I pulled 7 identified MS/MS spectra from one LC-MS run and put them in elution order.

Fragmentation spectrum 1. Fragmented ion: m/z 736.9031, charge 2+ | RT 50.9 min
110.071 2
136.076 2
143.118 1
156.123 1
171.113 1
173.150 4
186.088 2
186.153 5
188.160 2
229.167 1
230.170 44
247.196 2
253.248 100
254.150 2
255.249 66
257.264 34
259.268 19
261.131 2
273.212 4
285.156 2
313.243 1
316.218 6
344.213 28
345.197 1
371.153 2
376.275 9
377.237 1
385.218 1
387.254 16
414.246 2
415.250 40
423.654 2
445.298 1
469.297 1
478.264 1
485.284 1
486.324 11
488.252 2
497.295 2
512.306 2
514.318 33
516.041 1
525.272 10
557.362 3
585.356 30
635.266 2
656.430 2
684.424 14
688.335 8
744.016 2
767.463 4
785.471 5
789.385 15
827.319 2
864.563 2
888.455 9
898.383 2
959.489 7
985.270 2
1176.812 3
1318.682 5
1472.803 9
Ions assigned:
376.275 → y1 +K[+229.1629]
525.272 → y2 +C[+45.9877]
688.335 → y3 +Y
789.385 → y4 +T
888.455 → y5 +V
959.489 → y6 +A
344.213 → b1 +[+229.1629]-N
415.250 → b2 +A
514.318 → b3 +V
585.356 → b4 +A
684.424 → b5 +V
785.471 → b6 +T
497.295 → b3-NH3
767.463 → b6-H2O
316.218 → a1
387.254 → a2
486.324 → a3
557.362 → a4
656.430 → a5
1472.803 → precursor
143.118 → AV-CO internal
171.113 → AV internal
136.076 → imm(Y)
230.170 → intact tag
ID: [+229.1629]-NAVAVTYC[+45.9877]K[+229.1629]
Probability correct: 90%

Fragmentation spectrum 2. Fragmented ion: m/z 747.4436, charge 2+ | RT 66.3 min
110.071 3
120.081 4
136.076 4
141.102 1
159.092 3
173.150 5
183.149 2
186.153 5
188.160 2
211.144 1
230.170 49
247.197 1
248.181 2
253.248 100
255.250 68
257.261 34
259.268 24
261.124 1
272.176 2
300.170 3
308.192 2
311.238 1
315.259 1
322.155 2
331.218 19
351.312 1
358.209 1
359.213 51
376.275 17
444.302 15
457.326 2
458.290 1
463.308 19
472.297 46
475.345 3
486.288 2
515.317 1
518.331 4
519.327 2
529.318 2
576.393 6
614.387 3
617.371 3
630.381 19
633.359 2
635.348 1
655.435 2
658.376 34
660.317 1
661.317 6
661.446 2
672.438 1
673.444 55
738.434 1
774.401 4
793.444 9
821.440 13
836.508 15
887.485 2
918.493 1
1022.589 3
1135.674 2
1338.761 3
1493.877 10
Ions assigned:
376.275 → y1 +K(+229.16)
463.308 → y2 +S
576.393 → y3 +L
673.444 → y4 +P
836.508 → y5 +Y
1022.589 → y6 +W
1135.674 → y7 +L
359.213 → b1 +(+229.16)-E
472.297 → b2 +L
658.376 → b3 +W
821.440 → b4 +Y
918.493 → b5 +P
655.435 → y4-H2O
331.218 → a1
444.302 → a2
630.381 → a3
793.444 → a4
738.434 → precursor-H2O^2
1493.877 → precursor
183.149 → PL-CO internal
211.144 → PL internal
261.124 → YP internal
272.176 → LW-CO internal
300.170 → LW internal
136.076 → imm(Y)
159.092 → imm(W)
230.170 → intact tag
ID: (+229.16)-ELWYPLSK(+229.16)
Probability correct: 99%
Mods: a TMT 6/10/11-plex tag on the N-terminus and a TMT 6/10/11-plex tag on K8; Error: +2.1 ppm

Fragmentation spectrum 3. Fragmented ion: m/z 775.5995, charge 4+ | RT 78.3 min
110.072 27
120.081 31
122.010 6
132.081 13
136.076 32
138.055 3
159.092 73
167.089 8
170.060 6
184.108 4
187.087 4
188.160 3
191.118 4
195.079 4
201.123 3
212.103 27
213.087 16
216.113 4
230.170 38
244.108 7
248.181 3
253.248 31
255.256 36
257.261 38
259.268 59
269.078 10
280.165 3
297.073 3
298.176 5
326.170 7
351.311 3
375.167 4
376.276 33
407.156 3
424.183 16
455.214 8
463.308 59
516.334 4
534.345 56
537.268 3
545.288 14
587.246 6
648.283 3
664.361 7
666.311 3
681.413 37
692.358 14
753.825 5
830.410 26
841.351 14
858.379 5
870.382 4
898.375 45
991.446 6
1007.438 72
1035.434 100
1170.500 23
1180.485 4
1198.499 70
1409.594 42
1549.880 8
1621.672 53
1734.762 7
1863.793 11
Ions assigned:
376.276 → y1 +K[+229.1629]
463.308 → y2 +S
534.345 → y3 +A
681.413 → y4 +F
830.410 → y5 +C[+45.9877]
545.288 → b4
692.358 → b5 +F
841.351 → b6 +C[+45.9877]
898.375 → b7 +G
1035.434 → b8 +H
1198.499 → b9 +Y
648.283 → b10^2 +P
1409.594 → b11 +N
753.825 → b12^2 +P
1621.672 → b13 +D
1734.762 → b14 +I
1863.793 → b15 +E
516.334 → y3-H2O
1180.485 → b9-H2O
664.361 → a5
870.382 → a7
1007.438 → a8
1170.500 → a9
184.108 → PN-CO internal
212.103 → PN internal
213.087 → PD internal
216.113 → GW-CO internal
244.108 → GW internal
269.078 → FC[+45.9877]-CO internal
297.073 → FC[+45.9877] internal
326.170 → PDI internal
375.167 → YPN internal
424.183 → PNPD internal
455.214 → PDIE internal
537.268 → PNPDI internal
666.311 → PNPDIE internal
110.072 → imm(H)
120.081 → imm(F)
136.076 → imm(Y)
159.092 → imm(W)
230.170 → intact tag
ID: [+229.1629]-GSGNFC[+45.9877]GHYPNPDIEYGWC[+45.9877]FASK[+229.1629]
Probability correct: 90%

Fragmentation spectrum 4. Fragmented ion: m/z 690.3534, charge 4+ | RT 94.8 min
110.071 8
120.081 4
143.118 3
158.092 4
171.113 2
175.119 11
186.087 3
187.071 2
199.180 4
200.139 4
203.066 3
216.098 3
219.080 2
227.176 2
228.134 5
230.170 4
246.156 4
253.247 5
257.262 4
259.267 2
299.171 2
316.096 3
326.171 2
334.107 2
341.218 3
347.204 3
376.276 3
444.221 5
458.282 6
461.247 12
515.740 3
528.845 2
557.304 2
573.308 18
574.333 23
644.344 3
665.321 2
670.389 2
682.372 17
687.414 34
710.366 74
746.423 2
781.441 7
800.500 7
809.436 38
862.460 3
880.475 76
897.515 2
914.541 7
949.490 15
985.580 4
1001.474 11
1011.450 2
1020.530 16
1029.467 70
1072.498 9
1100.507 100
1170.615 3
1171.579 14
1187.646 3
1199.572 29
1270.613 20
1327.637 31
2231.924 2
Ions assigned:
175.119 → y1 +R
246.156 → y2 +A
347.204 → y3 +T
461.247 → y4 +N
574.333 → y5 +I
687.414 → y6 +L
800.500 → y7 +I
914.541 → y8 +N
985.580 → y9 +A
1187.646 → y11 +SD
458.282 → b2 +[+229.1629]-ID
573.308 → b3 +D
710.366 → b4 +H
809.436 → b5 +V
880.475 → b6 +A
1029.467 → b7 +C[+45.9877]
1100.507 → b8 +A
1199.572 → b9 +V
1270.613 → b10 +A
1327.637 → b11 +G
158.092 → y1-NH3
444.221 → y4-NH3
557.304 → y5-NH3
670.389 → y6-NH3
897.515 → y8-NH3
1170.615 → y11-NH3
862.460 → b6-H2O
682.372 → a4
781.441 → a5
1001.474 → a7
1171.579 → a9
143.118 → VA-CO internal
171.113 → VA internal
186.087 → AN internal
187.071 → DA internal
199.180 → IL-CO internal
200.139 → NI-CO internal
203.066 → SD internal
216.098 → NT internal
219.080 → MS internal
227.176 → IL internal
228.134 → NI internal
299.171 → ANI internal
316.096 → MSD-H2O internal
334.107 → MSD internal
341.218 → NIL internal
110.071 → imm(H)
230.170 → intact tag
ID: [+229.1629]-IDDHVAC[+45.9877]AVAGIMSDANILINTAR
Probability correct: 90%

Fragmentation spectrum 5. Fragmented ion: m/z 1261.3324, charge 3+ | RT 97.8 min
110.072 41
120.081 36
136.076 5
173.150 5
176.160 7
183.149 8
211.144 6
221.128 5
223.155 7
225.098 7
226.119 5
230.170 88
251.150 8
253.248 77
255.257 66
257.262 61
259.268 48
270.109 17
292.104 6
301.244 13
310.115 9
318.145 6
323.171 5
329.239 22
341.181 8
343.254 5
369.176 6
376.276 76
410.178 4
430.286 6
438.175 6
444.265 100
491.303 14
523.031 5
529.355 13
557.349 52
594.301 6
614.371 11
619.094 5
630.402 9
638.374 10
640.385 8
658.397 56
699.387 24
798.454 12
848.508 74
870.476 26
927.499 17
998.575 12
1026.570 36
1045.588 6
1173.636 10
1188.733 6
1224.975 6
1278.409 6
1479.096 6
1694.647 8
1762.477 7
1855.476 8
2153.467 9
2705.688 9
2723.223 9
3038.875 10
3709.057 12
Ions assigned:
376.276 → y1 +K(+229.16)
491.303 → y2 +D
638.374 → y3 +F
848.508 → y5 +PL
329.239 → b1 +(+229.16)-V
444.265 → b2 +D
557.349 → b3 +L
658.397 → b4 +T
870.476 → b6 +PD
927.499 → b7 +G
1026.570 → b8 +V
1173.636 → b9 +F
640.385 → b4-H2O
301.244 → a1
529.355 → a3
630.402 → a4
998.575 → a8
183.149 → LP-CO internal
211.144 → LP internal
223.155 → HL-CO internal
251.150 → HL internal
270.109 → PDG internal
310.115 → GDH internal
369.176 → PDGV internal
110.072 → imm(H)
120.081 → imm(F)
136.076 → imm(Y)
230.170 → intact tag
ID: (+229.16)-VDLTPDGVFTFSATAGAGDHLYELNLPLFDK(+229.16)
Probability correct: 90%
Mods: a TMT 6/10/11-plex tag on the N-terminus and a TMT 6/10/11-plex tag on K31; Error: +2.6 ppm

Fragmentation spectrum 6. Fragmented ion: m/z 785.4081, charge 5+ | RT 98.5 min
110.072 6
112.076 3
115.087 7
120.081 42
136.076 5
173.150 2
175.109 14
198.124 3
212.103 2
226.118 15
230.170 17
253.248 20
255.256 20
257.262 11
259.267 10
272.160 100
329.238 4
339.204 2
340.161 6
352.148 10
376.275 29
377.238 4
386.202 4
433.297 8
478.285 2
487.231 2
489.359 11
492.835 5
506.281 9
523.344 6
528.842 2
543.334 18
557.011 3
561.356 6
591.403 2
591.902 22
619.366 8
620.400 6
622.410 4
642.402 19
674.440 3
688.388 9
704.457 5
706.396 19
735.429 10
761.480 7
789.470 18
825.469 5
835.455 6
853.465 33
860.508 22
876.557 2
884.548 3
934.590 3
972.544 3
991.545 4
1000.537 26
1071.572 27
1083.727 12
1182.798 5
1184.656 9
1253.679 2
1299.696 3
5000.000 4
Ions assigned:
376.275 → y1 +K(+229.16)
489.359 → y2 +L
620.400 → y3 +M
735.429 → y4 +D
329.238 → b1 +(+229.16)-V
543.334 → b3 +VD
642.402 → b4 +V
789.470 → b5 +F
860.508 → b6 +A
991.545 → b7 +M
761.480 → a5
110.072 → imm(H)
120.081 → imm(F)
230.170 → intact tag
ID: (+229.16)-VVDVFAMPQSGTGVSVEAVDHVFQTNMLDMLK(+229.16)
Probability correct: 90%
Mods: a TMT 6/10/11-plex tag on the N-terminus and a TMT 6/10/11-plex tag on K32; Error: -1.1 ppm

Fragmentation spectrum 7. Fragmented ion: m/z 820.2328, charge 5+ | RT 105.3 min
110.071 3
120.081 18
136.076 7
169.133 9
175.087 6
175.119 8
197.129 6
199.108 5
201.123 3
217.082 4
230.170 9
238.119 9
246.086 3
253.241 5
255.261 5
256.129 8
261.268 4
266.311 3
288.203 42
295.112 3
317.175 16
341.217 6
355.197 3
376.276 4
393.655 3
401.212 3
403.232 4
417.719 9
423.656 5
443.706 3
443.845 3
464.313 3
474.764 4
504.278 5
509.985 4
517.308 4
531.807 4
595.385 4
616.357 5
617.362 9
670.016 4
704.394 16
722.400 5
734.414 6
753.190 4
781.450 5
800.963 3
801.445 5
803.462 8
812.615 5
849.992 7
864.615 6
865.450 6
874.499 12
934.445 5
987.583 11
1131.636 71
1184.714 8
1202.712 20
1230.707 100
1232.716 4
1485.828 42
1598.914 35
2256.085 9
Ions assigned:
175.119 → y1 +R
288.203 → y2 +I
403.232 → y3 +D
504.278 → y4 +T
617.362 → y5 +L
704.394 → y6 +S
803.462 → y7 +V
874.499 → y8 +A
987.583 → y9 +I
417.719 → b5^2
1131.636 → b8 +IIA
1230.707 → b9 +V
1485.828 → b12 +PTG
1598.914 → b13 +I
734.414 → b12-H2O^2
1202.712 → a9
169.133 → VP-CO internal
197.129 → VP internal
199.108 → PT internal
201.123 → SL internal
217.082 → DT internal
238.119 → PTG-H2O internal
256.129 → PTG internal
355.197 → VPTG internal
120.081 → imm(F)
136.076 → imm(Y)
230.170 → intact tag
ID: (+229.16)-FREGDIIAVPTGIVFWM(+15.99)YNDQDTPVIAVSLTDIR
Probability correct: 90%
Mods: a TMT 6/10/11-plex tag on the N-terminus and oxidation on M17; Error: +2.3 ppm

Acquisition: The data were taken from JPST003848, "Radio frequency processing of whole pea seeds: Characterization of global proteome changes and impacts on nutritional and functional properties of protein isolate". The sample under study is from Lathyrus oleraceus subsp. oleraceus. Sample details: material: seed protein isolate. The sample was digested using trypsin. Analysis was carried out on Q Exactive.